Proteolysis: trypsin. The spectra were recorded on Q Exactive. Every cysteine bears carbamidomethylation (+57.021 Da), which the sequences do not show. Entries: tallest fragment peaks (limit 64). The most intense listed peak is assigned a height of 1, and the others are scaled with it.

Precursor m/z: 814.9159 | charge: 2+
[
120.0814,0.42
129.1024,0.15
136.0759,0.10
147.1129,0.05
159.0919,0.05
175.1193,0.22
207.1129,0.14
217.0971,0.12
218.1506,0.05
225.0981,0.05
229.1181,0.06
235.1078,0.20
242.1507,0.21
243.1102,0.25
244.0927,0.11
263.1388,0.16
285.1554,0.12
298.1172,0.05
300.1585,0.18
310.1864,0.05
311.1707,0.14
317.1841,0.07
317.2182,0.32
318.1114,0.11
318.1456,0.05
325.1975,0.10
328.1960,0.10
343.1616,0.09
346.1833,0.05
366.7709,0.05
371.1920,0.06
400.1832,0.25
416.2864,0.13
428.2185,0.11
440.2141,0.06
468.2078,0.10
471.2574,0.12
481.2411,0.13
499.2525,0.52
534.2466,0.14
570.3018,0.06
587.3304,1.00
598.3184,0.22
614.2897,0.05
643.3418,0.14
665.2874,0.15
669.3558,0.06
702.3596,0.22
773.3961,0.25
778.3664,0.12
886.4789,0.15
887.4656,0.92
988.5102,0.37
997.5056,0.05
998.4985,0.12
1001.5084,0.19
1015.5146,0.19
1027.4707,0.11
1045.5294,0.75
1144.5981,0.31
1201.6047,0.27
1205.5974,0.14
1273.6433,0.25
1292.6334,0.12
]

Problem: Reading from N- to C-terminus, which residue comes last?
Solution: Arginine (R).

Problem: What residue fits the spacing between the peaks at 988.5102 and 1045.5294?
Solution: Subtraction gives 57.0192, which matches the residue mass of glycine (G) (57.0215).

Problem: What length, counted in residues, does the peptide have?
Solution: Peptide length = 16 residues.

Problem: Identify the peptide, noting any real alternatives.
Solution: ANGLEVGPILMGMGNR
Confidence in the match: firm
Competing matches: none close

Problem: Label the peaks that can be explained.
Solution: 175.1193 y1 | 225.0981 b3-H2O | 243.1102 b3 | 285.1554 int NGL | 300.1585 int GLE | 346.1833 y3 | 468.2078 b5-NH3 | 534.2466 y5 | 665.2874 y6 | 778.3664 y7 | 988.5102 y9 | 1045.5294 y10 | 1144.5981 y11 | 1273.6433 y12

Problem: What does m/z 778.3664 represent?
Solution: The ion y7 accounts for m/z 778.3664: the last 7 residues (LMGMGNR), charge 1+.